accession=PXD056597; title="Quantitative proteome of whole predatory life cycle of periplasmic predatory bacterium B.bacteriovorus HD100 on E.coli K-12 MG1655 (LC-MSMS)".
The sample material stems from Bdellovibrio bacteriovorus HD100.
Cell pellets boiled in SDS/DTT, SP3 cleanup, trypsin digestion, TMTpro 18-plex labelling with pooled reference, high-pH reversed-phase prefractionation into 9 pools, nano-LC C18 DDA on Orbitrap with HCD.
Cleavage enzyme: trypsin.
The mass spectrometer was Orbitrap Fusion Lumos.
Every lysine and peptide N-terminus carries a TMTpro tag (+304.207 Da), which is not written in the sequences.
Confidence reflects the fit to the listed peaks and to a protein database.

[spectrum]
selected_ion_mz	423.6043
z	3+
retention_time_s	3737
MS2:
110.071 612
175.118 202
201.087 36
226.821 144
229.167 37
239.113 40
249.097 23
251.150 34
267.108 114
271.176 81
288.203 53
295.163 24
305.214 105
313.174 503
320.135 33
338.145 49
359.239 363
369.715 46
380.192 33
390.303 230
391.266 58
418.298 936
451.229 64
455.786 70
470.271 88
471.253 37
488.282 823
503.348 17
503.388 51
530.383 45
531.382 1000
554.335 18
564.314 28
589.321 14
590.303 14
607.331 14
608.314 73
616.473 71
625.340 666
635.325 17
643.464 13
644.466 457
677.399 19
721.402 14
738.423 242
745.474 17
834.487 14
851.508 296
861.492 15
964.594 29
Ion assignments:
* 110.071 = immonium H
* 175.118 = y1
* 201.087 = EA internal
* 239.113 = HE-CO internal
* 249.097 = HE-H2O internal
* 251.150 = LH internal
* 267.108 = HE internal
* 271.176 = y2-NH3
* 288.203 = y2
* 305.214 = intact tag
* 313.174 = y5²⁺
* 320.135 = HEA-H2O internal
* 338.145 = HEA internal
* 359.239 = y3
* 369.715 = y6²⁺
* 380.192 = LHE internal
* 390.303 = a1
* 391.266 = b4²⁺
* 418.298 = b1
* 451.229 = LHEA internal
* 455.786 = b5²⁺
* 470.271 = y4-H2O
* 471.253 = y4-NH3
* 488.282 = y4
* 503.388 = a2
* 531.382 = b2
* 607.331 = y5-H2O
* 608.314 = y5-NH3
* 616.473 = a3
* 625.340 = y5
* 644.466 = b3
* 721.402 = y6-NH3
* 738.423 = y6
* 834.487 = y7-NH3
* 851.508 = y7
Interpretation: ILLHEALR, probability 90%; alternatively LILHEAIR, probability 5%
Mass alone cannot separate the I and L versions.
Molecular formula: C52[13C]7H102N14[15N]2O14; Precursor mass error: -2.1 ppm; Matched intensity: 94%; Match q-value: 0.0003; Organism: Bdellovibrio bacteriovorus